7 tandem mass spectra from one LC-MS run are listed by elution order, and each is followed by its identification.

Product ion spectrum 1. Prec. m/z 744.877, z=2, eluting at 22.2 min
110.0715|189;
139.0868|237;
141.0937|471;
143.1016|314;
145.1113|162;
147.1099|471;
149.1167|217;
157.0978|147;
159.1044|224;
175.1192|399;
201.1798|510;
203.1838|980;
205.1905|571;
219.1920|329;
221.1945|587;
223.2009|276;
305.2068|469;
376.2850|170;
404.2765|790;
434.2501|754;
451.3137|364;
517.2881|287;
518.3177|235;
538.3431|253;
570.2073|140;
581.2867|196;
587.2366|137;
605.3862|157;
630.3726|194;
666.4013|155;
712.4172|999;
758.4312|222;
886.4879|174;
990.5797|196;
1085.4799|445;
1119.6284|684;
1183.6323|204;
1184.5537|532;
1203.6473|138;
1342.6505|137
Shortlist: {"(itraq8)-VNVEGVHC(cam)DR": "strong, 90%"}
Explained intensity: 16%
Fragment annotation:
110.0715|189 "immonium H";
139.0868|237 "unknown";
141.0937|471 "unknown";
143.1016|314 "unknown";
145.1113|162 "unknown";
147.1099|471 "unknown";
149.1167|217 "unknown";
157.0978|147 "unknown";
159.1044|224 "unknown";
175.1192|399 "y(1)";
201.1798|510 "unknown";
203.1838|980 "unknown";
205.1905|571 "unknown";
219.1920|329 "unknown";
221.1945|587 "unknown";
223.2009|276 "unknown";
305.2068|469 "unknown";
376.2850|170 "a(1)";
404.2765|790 "b(1)";
434.2501|754 "unknown";
451.3137|364 "unknown";
517.2881|287 "unknown";
518.3177|235 "unknown";
538.3431|253 "unknown";
570.2073|140 "y(4)-NH3";
581.2867|196 "unknown";
587.2366|137 "y(4)";
605.3862|157 "unknown";
630.3726|194 "unknown";
666.4013|155 "unknown";
712.4172|999 "unknown";
758.4312|222 "unknown";
886.4879|174 "unknown";
990.5797|196 "unknown";
1085.4799|445 "y(9)";
1119.6284|684 "unknown";
1183.6323|204 "unknown";
1184.5537|532 "unknown";
1203.6473|138 "unknown";
1342.6505|137 "unknown"

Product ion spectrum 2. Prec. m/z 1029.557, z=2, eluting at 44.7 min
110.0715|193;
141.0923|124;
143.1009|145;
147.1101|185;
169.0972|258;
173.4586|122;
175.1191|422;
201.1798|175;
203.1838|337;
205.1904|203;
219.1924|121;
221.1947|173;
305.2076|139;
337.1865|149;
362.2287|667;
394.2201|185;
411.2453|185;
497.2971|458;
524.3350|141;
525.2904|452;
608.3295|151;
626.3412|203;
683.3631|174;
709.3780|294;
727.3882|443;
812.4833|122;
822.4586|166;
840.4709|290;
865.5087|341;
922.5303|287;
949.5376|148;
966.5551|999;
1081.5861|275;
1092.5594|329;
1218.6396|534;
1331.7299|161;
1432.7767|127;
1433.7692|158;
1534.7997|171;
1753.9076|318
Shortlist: {"(itraq8)-GYTTIHDTPMLLHVR": "very strong, 99%"}
Explained intensity: 72%
Fragment annotation:
110.0715|193 "immonium H";
141.0923|124 "unknown";
143.1009|145 "unknown";
147.1101|185 "unknown";
169.0972|258 "unknown";
173.4586|122 "unknown";
175.1191|422 "y(1)";
201.1798|175 "unknown";
203.1838|337 "unknown";
205.1904|203 "unknown";
219.1924|121 "unknown";
221.1947|173 "unknown";
305.2076|139 "unknown";
337.1865|149 "unknown";
362.2287|667 "b(1)";
394.2201|185 "y(3)-NH3";
411.2453|185 "y(3)";
497.2971|458 "a(2)";
524.3350|141 "y(4)";
525.2904|452 "b(2)";
608.3295|151 "b(3)-H2O";
626.3412|203 "b(3)";
683.3631|174 "unknown";
709.3780|294 "b(4)-H2O";
727.3882|443 "b(4)";
812.4833|122 "a(5)";
822.4586|166 "b(5)-H2O";
840.4709|290 "b(5)";
865.5087|341 "y(7)";
922.5303|287 "unknown";
949.5376|148 "y(8)-NH3";
966.5551|999 "y(8)";
1081.5861|275 "y(9)";
1092.5594|329 "b(7)";
1218.6396|534 "y(10)";
1331.7299|161 "y(11)";
1432.7767|127 "y(12)";
1433.7692|158 "y(12) 13C";
1534.7997|171 "b(11)";
1753.9076|318 "unknown"

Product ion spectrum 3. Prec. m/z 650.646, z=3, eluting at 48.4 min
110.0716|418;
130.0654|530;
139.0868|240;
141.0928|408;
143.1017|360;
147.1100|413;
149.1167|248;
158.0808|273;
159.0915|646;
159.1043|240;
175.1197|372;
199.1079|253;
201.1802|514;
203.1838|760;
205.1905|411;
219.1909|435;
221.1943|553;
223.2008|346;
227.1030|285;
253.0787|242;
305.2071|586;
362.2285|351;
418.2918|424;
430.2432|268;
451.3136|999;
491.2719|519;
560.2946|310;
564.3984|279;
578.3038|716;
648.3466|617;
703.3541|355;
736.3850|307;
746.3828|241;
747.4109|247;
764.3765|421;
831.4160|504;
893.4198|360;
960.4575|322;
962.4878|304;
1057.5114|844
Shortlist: {"(itraq8)-GESWEPEQC(cam)LTGPR": "very strong, 99%"}
Explained intensity: 37%
Fragment annotation:
110.0716|418 "unknown";
130.0654|530 "unknown";
139.0868|240 "unknown";
141.0928|408 "unknown";
143.1017|360 "unknown";
147.1100|413 "unknown";
149.1167|248 "unknown";
158.0808|273 "unknown";
159.0915|646 "immonium W";
159.1043|240 "unknown";
175.1197|372 "y(1)";
199.1079|253 "unknown";
201.1802|514 "unknown";
203.1838|760 "unknown";
205.1905|411 "unknown";
219.1909|435 "unknown";
221.1943|553 "unknown";
223.2008|346 "unknown";
227.1030|285 "unknown";
253.0787|242 "unknown";
305.2071|586 "unknown";
362.2285|351 "b(1)";
418.2918|424 "unknown";
430.2432|268 "y(4)";
451.3136|999 "unknown";
491.2719|519 "b(2)";
560.2946|310 "b(3)-H2O";
564.3984|279 "unknown";
578.3038|716 "b(3)";
648.3466|617 "unknown";
703.3541|355 "y(6)";
736.3850|307 "unknown";
746.3828|241 "b(4)-H2O";
747.4109|247 "unknown";
764.3765|421 "b(4)";
831.4160|504 "y(7)";
893.4198|360 "b(5)";
960.4575|322 "y(8)";
962.4878|304 "unknown";
1057.5114|844 "y(9)"

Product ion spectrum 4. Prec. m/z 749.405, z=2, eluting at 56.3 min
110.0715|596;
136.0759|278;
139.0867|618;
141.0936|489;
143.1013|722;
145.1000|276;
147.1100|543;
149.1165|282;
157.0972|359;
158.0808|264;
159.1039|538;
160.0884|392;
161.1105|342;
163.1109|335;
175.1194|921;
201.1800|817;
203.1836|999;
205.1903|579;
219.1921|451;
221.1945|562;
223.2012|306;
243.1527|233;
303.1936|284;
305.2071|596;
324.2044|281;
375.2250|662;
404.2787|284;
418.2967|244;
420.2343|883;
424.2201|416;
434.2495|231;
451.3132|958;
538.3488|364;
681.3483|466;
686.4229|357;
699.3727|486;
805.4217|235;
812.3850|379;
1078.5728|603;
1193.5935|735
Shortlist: {"(itraq8)-DFNMPLTISR": "strong, 90%"}
Explained intensity: 19%
Fragment annotation:
110.0715|596 "unknown";
136.0759|278 "unknown";
139.0867|618 "unknown";
141.0936|489 "unknown";
143.1013|722 "unknown";
145.1000|276 "unknown";
147.1100|543 "unknown";
149.1165|282 "unknown";
157.0972|359 "unknown";
158.0808|264 "unknown";
159.1039|538 "unknown";
160.0884|392 "unknown";
161.1105|342 "unknown";
163.1109|335 "unknown";
175.1194|921 "y(1)";
201.1800|817 "unknown";
203.1836|999 "unknown";
205.1903|579 "unknown";
219.1921|451 "unknown";
221.1945|562 "unknown";
223.2012|306 "unknown";
243.1527|233 "unknown";
303.1936|284 "unknown";
305.2071|596 "unknown";
324.2044|281 "unknown";
375.2250|662 "unknown";
404.2787|284 "unknown";
418.2967|244 "unknown";
420.2343|883 "b(1)";
424.2201|416 "unknown";
434.2495|231 "unknown";
451.3132|958 "unknown";
538.3488|364 "unknown";
681.3483|466 "b(3)";
686.4229|357 "y(6)";
699.3727|486 "unknown";
805.4217|235 "unknown";
812.3850|379 "b(4)";
1078.5728|603 "y(9)";
1193.5935|735 "unknown"

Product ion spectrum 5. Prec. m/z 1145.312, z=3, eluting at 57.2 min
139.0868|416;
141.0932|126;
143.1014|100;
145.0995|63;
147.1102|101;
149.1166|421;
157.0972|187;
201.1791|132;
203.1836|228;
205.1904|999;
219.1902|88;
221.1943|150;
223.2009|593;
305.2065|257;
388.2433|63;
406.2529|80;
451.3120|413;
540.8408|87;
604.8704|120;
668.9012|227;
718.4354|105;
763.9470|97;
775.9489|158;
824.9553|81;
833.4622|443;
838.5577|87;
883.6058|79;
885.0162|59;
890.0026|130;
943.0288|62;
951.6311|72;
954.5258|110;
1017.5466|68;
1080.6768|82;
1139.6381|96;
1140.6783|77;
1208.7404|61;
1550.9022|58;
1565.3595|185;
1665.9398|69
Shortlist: {"(itraq8)-TK(itraq8)LEQQVDDLEGSLEQEK(itraq8)K(itraq8)": "very strong, 99%"}
Explained intensity: 40%
Fragment annotation:
139.0868|416 "unknown";
141.0932|126 "unknown";
143.1014|100 "unknown";
145.0995|63 "unknown";
147.1102|101 "unknown";
149.1166|421 "unknown";
157.0972|187 "unknown";
201.1791|132 "unknown";
203.1836|228 "unknown";
205.1904|999 "unknown";
219.1902|88 "unknown";
221.1943|150 "unknown";
223.2009|593 "unknown";
305.2065|257 "unknown";
388.2433|63 "unknown";
406.2529|80 "b(1)";
451.3120|413 "y(1)";
540.8408|87 "b(4)^2+";
604.8704|120 "b(5)^2+";
668.9012|227 "b(6)^2+";
718.4354|105 "b(7)^2+";
763.9470|97 "y(8)^2+";
775.9489|158 "b(8)^2+";
824.9553|81 "b(9)-NH3^2+";
833.4622|443 "b(9)^2+";
838.5577|87 "b(2)";
883.6058|79 "y(2)";
885.0162|59 "y(10)^2+";
890.0026|130 "b(10)^2+";
943.0288|62 "unknown";
951.6311|72 "b(3)";
954.5258|110 "b(11)^2+";
1017.5466|68 "b(13)-H2O^2+";
1080.6768|82 "b(4)";
1139.6381|96 "precursor-NH3^3+";
1140.6783|77 "unknown";
1208.7404|61 "b(5)";
1550.9022|58 "b(8)";
1565.3595|185 "unknown";
1665.9398|69 "b(9)"

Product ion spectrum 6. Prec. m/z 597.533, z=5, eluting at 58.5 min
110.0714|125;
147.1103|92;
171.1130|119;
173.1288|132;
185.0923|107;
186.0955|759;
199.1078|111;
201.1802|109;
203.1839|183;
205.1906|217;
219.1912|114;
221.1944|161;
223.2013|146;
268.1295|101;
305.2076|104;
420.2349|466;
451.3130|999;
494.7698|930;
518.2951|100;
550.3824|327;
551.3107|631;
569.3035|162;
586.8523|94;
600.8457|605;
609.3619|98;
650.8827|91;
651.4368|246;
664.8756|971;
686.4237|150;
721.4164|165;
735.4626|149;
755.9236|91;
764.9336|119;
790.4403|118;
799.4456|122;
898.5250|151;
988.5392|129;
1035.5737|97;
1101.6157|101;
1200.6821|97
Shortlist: {"(itraq8)-DIRPSDIVQISSTPTSSMLTVK(itraq8)": "strong, 90%"}
Explained intensity: 65%
Fragment annotation:
110.0714|125 "unknown";
147.1103|92 "unknown";
171.1130|119 "internal-TP-CO";
173.1288|132 "unknown";
185.0923|107 "internal-PS";
186.0955|759 "unknown";
199.1078|111 "internal-TP";
201.1802|109 "unknown";
203.1839|183 "unknown";
205.1906|217 "unknown";
219.1912|114 "unknown";
221.1944|161 "unknown";
223.2013|146 "unknown";
268.1295|101 "unknown";
305.2076|104 "unknown";
420.2349|466 "b(1)";
451.3130|999 "y(1)";
494.7698|930 "b(6)^2+";
518.2951|100 "unknown";
550.3824|327 "y(2)";
551.3107|631 "b(7)^2+";
569.3035|162 "unknown";
586.8523|94 "unknown";
600.8457|605 "b(8)^2+";
609.3619|98 "unknown";
650.8827|91 "unknown";
651.4368|246 "y(3)";
664.8756|971 "b(9)^2+";
686.4237|150 "unknown";
721.4164|165 "b(10)^2+";
735.4626|149 "unknown";
755.9236|91 "b(11)-H2O^2+";
764.9336|119 "b(11)^2+";
790.4403|118 "unknown";
799.4456|122 "b(12)-H2O^2+";
898.5250|151 "unknown";
988.5392|129 "b(6)";
1035.5737|97 "unknown";
1101.6157|101 "b(7)";
1200.6821|97 "b(8)"

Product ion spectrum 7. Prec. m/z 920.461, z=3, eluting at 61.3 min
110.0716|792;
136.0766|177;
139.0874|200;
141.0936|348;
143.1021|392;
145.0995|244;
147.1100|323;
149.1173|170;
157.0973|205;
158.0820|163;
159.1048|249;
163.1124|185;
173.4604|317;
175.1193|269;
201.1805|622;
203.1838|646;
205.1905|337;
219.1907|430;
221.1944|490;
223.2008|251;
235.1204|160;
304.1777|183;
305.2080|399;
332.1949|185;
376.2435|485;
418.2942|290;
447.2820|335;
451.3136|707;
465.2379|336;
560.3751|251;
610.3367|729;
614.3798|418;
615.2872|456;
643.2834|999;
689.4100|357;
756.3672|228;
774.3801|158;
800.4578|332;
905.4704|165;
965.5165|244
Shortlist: {"(itraq8)-AAIEFEVNEDDVDAHWYK(itraq8)": "strong, 90%"}
Explained intensity: 32%
Fragment annotation:
110.0716|792 "immonium H";
136.0766|177 "immonium Y";
139.0874|200 "unknown";
141.0936|348 "unknown";
143.1021|392 "unknown";
145.0995|244 "unknown";
147.1100|323 "unknown";
149.1173|170 "unknown";
157.0973|205 "unknown";
158.0820|163 "unknown";
159.1048|249 "unknown";
163.1124|185 "unknown";
173.4604|317 "unknown";
175.1193|269 "unknown";
201.1805|622 "unknown";
203.1838|646 "unknown";
205.1905|337 "unknown";
219.1907|430 "unknown";
221.1944|490 "unknown";
223.2008|251 "unknown";
235.1204|160 "unknown";
304.1777|183 "unknown";
305.2080|399 "intact tag";
332.1949|185 "unknown";
376.2435|485 "b(1)";
418.2942|290 "unknown";
447.2820|335 "b(2)";
451.3136|707 "y(1)";
465.2379|336 "unknown";
560.3751|251 "b(3)";
610.3367|729 "unknown";
614.3798|418 "y(2)";
615.2872|456 "unknown";
643.2834|999 "unknown";
689.4100|357 "b(4)";
756.3672|228 "unknown";
774.3801|158 "unknown";
800.4578|332 "y(3)";
905.4704|165 "unknown";
965.5165|244 "b(6)"

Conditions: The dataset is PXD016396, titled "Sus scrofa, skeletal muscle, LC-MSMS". Sample species: Sus scrofa domesticus. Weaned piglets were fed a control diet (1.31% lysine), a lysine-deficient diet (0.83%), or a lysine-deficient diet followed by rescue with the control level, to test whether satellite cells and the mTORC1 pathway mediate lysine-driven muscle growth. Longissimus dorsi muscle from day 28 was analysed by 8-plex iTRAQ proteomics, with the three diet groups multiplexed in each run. Experimental condition: run type: fraction series; strain: Duroc x Landrace x Large White crossbred; material: longissimus dorsi skeletal muscle; multiplexed diets: control (1.31% lysine), lysine deficiency (0.83% lysine), lysine rescue, pooled reference; fraction: 8. The digesting enzyme was trypsin. The fragmentation method was HCD, and the measurements were made on Orbitrap Fusion.